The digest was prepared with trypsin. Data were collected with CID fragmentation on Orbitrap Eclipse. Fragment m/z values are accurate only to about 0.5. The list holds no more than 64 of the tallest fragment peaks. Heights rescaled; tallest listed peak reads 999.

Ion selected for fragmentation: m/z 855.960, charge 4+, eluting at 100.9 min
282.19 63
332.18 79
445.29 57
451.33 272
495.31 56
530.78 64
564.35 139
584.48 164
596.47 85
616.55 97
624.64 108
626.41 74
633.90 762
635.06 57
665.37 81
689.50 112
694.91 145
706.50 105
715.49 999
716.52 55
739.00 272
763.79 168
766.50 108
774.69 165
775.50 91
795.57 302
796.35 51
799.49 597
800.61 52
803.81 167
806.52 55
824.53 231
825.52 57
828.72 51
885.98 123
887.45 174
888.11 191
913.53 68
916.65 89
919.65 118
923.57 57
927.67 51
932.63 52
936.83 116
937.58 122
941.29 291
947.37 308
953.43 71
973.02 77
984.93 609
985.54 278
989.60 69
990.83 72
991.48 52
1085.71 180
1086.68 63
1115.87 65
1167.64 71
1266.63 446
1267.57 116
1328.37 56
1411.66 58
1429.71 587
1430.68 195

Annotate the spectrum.
mz,ion
451.33,y1
564.35,y2
665.37,y3
766.50,y4
626.41,y8++
694.91,y9++
824.53,y11++
916.65,y13++
973.02,y14++
1115.87,y17++
1266.63,y20++
989.60,b7
596.47,b9++
689.50,b11++
739.00,b12++
795.57,b13++
887.45,b15++
936.83,b16++
1085.71,b18++
1328.37,b22++
1429.71,b24++
715.49,b4-NH3
716.52,b4-NH3 isotope

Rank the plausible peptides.
[+304.2071]-VDVNSAVAMGEVILAVC[+57.0215]HPDC[+57.0215]ITTIK[+304.2071]
Certainty: 0.99